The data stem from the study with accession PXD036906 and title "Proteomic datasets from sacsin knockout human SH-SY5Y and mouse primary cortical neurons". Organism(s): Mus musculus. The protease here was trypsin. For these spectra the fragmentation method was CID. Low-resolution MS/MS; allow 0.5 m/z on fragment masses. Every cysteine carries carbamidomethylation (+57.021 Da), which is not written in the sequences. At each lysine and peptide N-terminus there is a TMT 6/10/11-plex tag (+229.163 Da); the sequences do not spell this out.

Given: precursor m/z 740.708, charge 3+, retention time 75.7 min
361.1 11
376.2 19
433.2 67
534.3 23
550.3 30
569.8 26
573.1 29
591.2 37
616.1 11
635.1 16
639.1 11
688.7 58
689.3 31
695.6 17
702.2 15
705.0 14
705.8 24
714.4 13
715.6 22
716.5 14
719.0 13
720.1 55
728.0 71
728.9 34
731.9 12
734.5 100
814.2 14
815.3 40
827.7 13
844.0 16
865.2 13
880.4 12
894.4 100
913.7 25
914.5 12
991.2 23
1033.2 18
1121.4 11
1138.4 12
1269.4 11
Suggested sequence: VVYEN(+0.98)GVFMCAEGTGK
Assignment confidence: very likely
Alternative assignments: -
Modifications: deamidation on N5 | Chemical formula: C92[13C]8H156N20[15N]2O30S2 | Theoretical neutral mass: 2219.1008 Da | Bonds covered: 7 of 15 | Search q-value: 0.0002 | Protein match: Dihydropyrimidinase-related protein 5 (Dpysl5, Q9EQF6) | Measured neutral mass: 2219.102 Da
What each peak is: 376.2 = y1; 433.2 = y2; 534.3 = y3; 991.2 = b7; 1138.4 = b8; 569.8 = b8++; 1269.4 = b9; 635.1 = b9++; 715.6 = b10++; 844.0 = b13++; 894.4 = b14++; 913.7 = b15-H2O++; 573.1 = b3-H2O or y4-H2O; 591.2 = y4 or b3; 702.2 = b4-H2O or y5-H2O; 720.1 = y5 or b4; 815.3 = y13++ or b12++; 734.5 = prec-H2O+++